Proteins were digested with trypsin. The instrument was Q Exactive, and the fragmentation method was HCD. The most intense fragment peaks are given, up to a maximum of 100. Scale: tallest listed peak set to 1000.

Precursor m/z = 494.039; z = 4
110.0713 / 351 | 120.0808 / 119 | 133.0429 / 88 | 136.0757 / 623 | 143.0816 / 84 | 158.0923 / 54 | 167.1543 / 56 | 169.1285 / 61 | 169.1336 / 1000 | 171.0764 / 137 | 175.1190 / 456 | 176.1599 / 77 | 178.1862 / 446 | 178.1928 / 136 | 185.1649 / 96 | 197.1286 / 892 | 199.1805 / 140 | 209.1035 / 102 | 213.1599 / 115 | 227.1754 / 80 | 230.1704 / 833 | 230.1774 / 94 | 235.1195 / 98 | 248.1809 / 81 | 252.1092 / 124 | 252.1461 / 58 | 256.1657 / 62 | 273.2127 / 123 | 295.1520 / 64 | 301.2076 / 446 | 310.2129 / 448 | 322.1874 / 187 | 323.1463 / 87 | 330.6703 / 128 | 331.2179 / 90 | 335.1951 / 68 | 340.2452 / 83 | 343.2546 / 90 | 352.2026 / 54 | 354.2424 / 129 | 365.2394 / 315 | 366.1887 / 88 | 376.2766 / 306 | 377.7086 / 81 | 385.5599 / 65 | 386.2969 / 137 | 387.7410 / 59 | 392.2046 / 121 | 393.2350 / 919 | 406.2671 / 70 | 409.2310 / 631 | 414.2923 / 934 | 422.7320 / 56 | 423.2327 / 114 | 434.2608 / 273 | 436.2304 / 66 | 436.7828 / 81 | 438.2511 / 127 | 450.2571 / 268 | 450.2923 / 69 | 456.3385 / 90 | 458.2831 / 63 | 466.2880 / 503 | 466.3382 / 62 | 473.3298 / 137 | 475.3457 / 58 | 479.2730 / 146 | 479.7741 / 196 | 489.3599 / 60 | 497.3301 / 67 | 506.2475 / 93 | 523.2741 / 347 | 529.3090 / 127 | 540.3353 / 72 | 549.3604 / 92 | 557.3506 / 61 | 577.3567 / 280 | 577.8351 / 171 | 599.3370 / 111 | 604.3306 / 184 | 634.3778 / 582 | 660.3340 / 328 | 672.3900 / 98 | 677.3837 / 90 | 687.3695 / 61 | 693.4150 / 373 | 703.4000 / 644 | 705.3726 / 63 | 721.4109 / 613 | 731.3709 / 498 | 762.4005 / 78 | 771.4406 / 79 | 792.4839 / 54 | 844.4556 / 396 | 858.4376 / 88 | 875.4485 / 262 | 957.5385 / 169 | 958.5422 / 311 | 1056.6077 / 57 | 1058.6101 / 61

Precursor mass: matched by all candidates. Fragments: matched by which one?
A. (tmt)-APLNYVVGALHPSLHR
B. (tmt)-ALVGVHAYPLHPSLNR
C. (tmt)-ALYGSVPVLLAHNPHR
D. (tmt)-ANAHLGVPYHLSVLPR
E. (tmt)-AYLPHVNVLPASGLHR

Select C ((tmt)-ALYGSVPVLLAHNPHR). b and y ions that find a matching peak: 3 for A, 3 for B, 17 for C, 2 for D and 3 for E.

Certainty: 99%
Annotation: y1 (175.1190), y3 (409.2310), y4 (523.2741), y5 (660.3340), y5²⁺ (330.6703), y6 (731.3709), y6²⁺ (366.1887), y7 (844.4556), y7²⁺ (422.7320), y8 (957.5385), y8²⁺ (479.2730), y9 (1056.6077), b1 (301.2076), b2 (414.2923), b3 (577.3567), b4 (634.3778), b5 (721.4109), y1-NH3 (158.0923), y2-NH3 (295.1520), y3-NH3 (392.2046), y4-NH3 (506.2475), b5-H2O (703.4000), a1 (273.2127), a2 (386.2969), a3 (549.3604), a5 (693.4150), VP-CO internal (169.1336), VL-CO internal (185.1649), VP internal (197.1286), LL-CO internal (199.1805), AH internal (209.1035), VL internal (213.1599), LL internal (227.1754), PH internal (235.1195), HN internal (252.1092), PVL internal (310.2129), LAH internal (322.1874), AHN internal (323.1463), LAHN internal (436.2304), H immonium (110.0713), Y immonium (136.0757), intact tag (230.1704)